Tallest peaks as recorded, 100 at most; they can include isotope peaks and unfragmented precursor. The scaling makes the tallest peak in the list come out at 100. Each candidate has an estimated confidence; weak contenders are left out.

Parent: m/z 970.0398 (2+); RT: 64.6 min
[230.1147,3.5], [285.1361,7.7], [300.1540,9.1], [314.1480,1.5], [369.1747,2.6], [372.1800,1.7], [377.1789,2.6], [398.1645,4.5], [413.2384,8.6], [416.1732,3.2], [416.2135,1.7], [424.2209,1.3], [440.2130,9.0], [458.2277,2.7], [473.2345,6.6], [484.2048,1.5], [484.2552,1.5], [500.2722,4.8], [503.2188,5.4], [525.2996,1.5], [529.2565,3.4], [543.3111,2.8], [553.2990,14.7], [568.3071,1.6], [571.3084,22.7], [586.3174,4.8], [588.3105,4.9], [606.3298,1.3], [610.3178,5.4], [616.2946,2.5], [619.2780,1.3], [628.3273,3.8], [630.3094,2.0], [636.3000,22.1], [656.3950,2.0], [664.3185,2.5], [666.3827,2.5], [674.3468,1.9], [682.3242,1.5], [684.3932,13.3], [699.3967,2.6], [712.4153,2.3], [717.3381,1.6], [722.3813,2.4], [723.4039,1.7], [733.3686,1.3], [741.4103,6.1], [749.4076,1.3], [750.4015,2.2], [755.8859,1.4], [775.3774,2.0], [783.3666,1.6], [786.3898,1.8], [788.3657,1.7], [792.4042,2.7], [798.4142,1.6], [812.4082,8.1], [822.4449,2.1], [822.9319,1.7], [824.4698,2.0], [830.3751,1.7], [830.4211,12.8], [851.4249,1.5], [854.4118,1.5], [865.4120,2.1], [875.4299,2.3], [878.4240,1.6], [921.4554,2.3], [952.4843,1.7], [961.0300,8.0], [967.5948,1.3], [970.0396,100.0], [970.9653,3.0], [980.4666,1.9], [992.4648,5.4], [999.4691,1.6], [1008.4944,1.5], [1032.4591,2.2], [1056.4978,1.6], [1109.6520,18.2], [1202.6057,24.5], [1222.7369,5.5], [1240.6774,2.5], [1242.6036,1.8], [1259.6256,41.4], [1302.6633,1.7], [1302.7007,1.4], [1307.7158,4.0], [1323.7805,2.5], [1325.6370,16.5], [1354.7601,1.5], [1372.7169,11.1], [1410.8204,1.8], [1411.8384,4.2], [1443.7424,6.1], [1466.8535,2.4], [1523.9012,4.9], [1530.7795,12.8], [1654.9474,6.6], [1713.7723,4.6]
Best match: HFMLSTLPTLVILGPDGK
Match probability: 99%
PTMs: none | Monoisotopic mass: 1938.0649 Da | Precursor mass error: +0.1 ppm | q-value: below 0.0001 | Measured neutral mass: 1938.065 Da
Explained peaks: 970.04 precursor 2+, 571.31 b10 2+, 1109.65 y11, 830.42 b7, 413.24 int. TLPT, 812.41 b7-H2O, 961.03 precursor-H2O 2+, 285.14 b2, 473.23 y5, 1654.95 y16, 1222.74 y12, 1523.90 y15, 586.32 y6, 398.16 b3-H2O, 529.26 b4, 416.17 b3, 699.40 y7, 616.29 b5, 1240.68 b11, 1323.78 y13, 1466.85 b13, 1410.82 y14, 416.21 y4, 717.34 b6, 568.31 y6-H2O

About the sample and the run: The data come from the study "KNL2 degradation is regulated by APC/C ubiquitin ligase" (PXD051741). The sample analysed here came from Arabidopsis thaliana. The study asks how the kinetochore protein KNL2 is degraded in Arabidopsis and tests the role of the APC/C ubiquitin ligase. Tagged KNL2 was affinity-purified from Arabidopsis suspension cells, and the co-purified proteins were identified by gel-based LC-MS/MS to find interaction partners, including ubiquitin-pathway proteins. Recorded for this sample: extract: IgG bead affinity purification, in-gel tryptic digest. Digestion enzyme: trypsin. Data were collected on maXis.